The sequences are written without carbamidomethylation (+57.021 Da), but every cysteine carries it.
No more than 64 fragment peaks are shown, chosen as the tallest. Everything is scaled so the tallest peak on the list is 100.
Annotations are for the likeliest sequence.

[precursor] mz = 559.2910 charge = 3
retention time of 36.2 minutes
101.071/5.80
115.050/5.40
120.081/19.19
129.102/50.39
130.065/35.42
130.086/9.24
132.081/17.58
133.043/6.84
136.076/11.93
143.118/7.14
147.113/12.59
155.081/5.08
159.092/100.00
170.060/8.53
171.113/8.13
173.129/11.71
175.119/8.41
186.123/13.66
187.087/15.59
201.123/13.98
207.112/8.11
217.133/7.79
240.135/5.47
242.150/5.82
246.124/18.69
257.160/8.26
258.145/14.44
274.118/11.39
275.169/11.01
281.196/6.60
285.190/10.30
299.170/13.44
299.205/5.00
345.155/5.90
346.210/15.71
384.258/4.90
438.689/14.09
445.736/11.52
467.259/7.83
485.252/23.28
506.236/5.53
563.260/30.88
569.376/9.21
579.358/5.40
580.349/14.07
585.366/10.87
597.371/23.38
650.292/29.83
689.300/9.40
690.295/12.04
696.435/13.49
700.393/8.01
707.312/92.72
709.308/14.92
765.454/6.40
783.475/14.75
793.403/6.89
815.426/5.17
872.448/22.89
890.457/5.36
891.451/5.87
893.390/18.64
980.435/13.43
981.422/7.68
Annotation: y1 at 147.11; y2 at 275.17; y3 at 346.21; y4 at 506.24; y5 at 563.26; y6 at 650.29; y7 at 707.31; y8 at 893.39; y9 at 980.44; b2 at 186.12; b3 at 299.21; b6 at 597.37; b7 at 696.44; b8 at 783.48; y1-H2O at 129.10; y1-NH3 at 130.09; y2-H2O at 257.16; y2-NH3 at 258.15; y7-H2O at 689.30; y7-NH3 at 690.30; y7-H2O(2+) at 345.16; y8-NH3(2+) at 438.69; b3-H2O at 281.20; b5-NH3 at 467.26; b6-H2O at 579.36; b6-NH3 at 580.35; b8-H2O at 765.45; a6 at 569.38; int. GI-CO at 143.12; int. GI at 171.11; int. LQ at 242.15; int. SW-CO at 246.12; int. SW at 274.12; int. LQG at 299.17; immonium Q at 101.07; immonium C(cam) at 133.04; immonium W at 159.09
Candidate peptides: {"GKLQGIVSWGSGCAQK": 0.99}
Modifications: only the fixed ones; Molecular formula: C72H118N22O22S; Theoretical neutral mass: 1674.8512 Da; Cleavages seen: 12 of 15; Taxon: Bos taurus; Precursor neutral mass: 1674.851 Da; Peptide ends: one end was not made by the enzyme; Stretches of unproven order: G1-K2, Q4-I6

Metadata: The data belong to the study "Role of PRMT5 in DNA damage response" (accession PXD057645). The sample derives from Homo sapiens. The proteins had been digested by trypsin. Acquisition: HCD on Orbitrap Exploris 240.